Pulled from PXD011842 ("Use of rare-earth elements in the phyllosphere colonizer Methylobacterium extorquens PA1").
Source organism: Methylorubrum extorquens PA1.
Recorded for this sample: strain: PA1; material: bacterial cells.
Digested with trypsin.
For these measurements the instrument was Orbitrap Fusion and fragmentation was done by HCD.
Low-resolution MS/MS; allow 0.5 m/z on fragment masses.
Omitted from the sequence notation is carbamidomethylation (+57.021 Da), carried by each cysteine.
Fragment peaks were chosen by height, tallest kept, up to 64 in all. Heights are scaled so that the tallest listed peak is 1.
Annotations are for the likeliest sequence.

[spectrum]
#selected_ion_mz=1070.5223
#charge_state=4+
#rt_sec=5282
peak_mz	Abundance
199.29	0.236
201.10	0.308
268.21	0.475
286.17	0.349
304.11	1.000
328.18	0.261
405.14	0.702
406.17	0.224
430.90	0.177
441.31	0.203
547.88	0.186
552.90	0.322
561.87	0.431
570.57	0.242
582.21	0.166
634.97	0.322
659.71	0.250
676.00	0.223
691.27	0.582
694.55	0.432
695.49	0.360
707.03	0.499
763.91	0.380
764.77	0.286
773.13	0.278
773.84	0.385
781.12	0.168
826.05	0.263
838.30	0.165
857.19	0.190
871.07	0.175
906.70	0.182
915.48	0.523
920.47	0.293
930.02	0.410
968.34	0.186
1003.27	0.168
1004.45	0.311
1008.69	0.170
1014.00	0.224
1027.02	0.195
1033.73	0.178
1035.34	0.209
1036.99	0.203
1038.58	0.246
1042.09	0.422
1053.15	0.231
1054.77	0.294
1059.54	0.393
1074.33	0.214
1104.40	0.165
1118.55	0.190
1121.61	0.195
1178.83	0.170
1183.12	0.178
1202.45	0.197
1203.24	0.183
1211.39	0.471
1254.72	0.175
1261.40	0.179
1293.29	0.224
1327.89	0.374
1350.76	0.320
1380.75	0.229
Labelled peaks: [(304.11, "y3"), (405.14, "y4"), (1211.39, "y23^2"), (286.17, "b3"), (838.30, "b8"), (1038.58, "b10"), (570.57, "b11^2"), (691.27, "b13^2"), (773.13, "b14^2"), (268.21, "b3-18"), (1121.61, "b21^2 or b11-18"), (406.17, "y4 isotope")]
Possible sequences:
* IGDHTTNVAETIEYLVTGETPTAERPKNDASNYATITPST selected as M+1 - 25%
* IGDHTTNVAETIEYLVTGETPTAERPKNDASN[Deamidated]YATITPST - 5%
* IGDHTTNVAETIEYLVTGETPTAERPKN[Deamidated]DASNYATITPST - 5%
Neutral mass: 4278.060 Da (M+1 peak)